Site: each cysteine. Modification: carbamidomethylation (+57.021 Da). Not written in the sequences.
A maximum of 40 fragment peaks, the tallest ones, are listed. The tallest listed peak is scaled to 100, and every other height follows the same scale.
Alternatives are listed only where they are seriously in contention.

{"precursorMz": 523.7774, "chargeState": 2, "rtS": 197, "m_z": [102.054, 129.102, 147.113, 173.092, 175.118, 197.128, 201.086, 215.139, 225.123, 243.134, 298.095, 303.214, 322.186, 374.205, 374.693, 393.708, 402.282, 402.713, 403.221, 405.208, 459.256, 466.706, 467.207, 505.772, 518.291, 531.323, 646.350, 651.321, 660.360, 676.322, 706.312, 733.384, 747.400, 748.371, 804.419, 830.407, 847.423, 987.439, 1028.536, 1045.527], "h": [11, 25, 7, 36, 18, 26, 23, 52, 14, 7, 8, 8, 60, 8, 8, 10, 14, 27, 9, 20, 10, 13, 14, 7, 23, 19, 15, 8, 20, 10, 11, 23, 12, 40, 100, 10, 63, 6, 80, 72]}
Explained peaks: 147.113 y1, 303.214 y2, 402.282 y3, 531.323 y4, 747.400 y6, 374.205 y6++, 804.419 y7, 402.713 y7++, 459.256 y8++, 243.134 b2, 129.102 y1-H2O, 393.708 y7-H2O++, 225.123 b2-H2O, 102.054 a1, 215.139 a2
Shortlist:
  ELGSEEVRK: 99%
Elemental formula: C43H75N13O17
Error: -0.1 ppm
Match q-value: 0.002
Observed mass: 1045.540 Da
Stretches of unproven order: S4-E5

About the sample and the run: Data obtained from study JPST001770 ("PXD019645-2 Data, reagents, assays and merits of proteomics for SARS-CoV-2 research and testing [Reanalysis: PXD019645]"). The peptides come from proteins digested with trypsin. MS instrument: Orbitrap Fusion Lumos.